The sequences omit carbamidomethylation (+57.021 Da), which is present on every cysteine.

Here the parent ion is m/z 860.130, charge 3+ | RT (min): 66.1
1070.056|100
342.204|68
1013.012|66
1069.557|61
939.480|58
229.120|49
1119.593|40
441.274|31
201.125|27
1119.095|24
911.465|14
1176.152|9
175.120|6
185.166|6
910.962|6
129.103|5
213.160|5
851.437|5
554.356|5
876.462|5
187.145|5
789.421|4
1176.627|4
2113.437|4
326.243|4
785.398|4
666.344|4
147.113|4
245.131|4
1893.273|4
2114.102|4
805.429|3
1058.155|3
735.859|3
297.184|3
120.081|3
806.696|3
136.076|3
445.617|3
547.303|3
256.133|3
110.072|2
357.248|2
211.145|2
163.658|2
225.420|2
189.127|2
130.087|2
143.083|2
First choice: DLLVLFGGWTRPSPYPLHQPER
Chance of being right: 90%
Modifications: none
Chemical formula: C121H180N32O31
Calculated monoisotopic mass: 2577.3492 Da
Backbone bonds with an ion: 10 of 21
Protein: F-box only protein 42 (FBXO42, Q6P3S6)
Protein positions: 184-205
Neutral mass: 2577.368 Da
Residues whose order the peaks leave open: D1-L2, G8-W9, T10-Y15, P16-L17, H18-E21
What each peak is:
1070.056|100 y18++ iso1
342.204|68 b3
1013.012|66 y17++
1069.557|61 y18++
939.480|58 y16++
229.120|49 b2
1119.593|40 y19++ iso1
441.274|31 b4
201.125|27 a2
1119.095|24 y19++
911.465|14 unknown
1176.152|9 unknown
175.120|6 y1
185.166|6 internal-LV-CO
910.962|6 y15++
129.103|5 unknown
213.160|5 internal-LV
851.437|5 unknown
554.356|5 b5
876.462|5 y7
187.145|5 unknown
789.421|4 y13++
1176.627|4 unknown
2113.437|4 unknown
326.243|4 unknown
785.398|4 unknown
666.344|4 y5
147.113|4 unknown
245.131|4 unknown
1893.273|4 unknown
2114.102|4 unknown
805.429|3 unknown
1058.155|3 unknown
735.859|3 unknown
297.184|3 unknown
120.081|3 imm F
806.696|3 unknown
136.076|3 imm Y
445.617|3 unknown
547.303|3 unknown
256.133|3 y4-H2O++
110.072|2 imm H
357.248|2 unknown
211.145|2 internal-PL
163.658|2 unknown
225.420|2 unknown
189.127|2 unknown
130.087|2 unknown
143.083|2 unknown

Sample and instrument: Sample source (organism): Homo sapiens. Enzyme used for proteolysis: trypsin. Fragmentation method: HCD.